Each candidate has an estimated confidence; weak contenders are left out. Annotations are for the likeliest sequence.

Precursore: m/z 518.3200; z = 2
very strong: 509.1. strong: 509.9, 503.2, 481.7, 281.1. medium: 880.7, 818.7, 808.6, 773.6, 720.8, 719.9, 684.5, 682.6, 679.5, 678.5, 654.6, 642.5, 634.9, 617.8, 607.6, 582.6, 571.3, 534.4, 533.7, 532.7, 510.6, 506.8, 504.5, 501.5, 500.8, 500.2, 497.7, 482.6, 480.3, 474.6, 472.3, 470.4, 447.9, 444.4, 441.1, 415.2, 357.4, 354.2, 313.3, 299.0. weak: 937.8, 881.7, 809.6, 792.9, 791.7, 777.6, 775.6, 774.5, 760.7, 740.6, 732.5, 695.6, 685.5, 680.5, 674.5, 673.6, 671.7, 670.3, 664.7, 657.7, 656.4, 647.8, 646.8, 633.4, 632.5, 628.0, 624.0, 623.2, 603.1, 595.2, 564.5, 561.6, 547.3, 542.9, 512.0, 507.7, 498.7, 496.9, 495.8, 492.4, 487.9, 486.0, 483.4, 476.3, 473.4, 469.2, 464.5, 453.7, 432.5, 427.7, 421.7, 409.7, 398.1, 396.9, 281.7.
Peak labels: 534.4 = y5-NH3, 357.4 = y3 or b3, 679.5 = y6 or b6, 509.1 = precursor-H2O 2+
Peptide: SRIQPPLPK 0.45 / PGPVLVDIPK isolated at M+1 0.05
More than one sequence is compatible with the scan.

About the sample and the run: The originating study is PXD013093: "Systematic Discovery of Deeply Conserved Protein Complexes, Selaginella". The sample material stems from Selaginella moellendorffii. The sample: run type: fraction series; material: green tissue; extract: native protein extract, size exclusion chromatography; fraction: SEC fraction 05. Digestion: trypsin. For these measurements the instrument was Orbitrap Fusion Lumos. Fragments were measured at unit resolution, so match them within 0.5 m/z.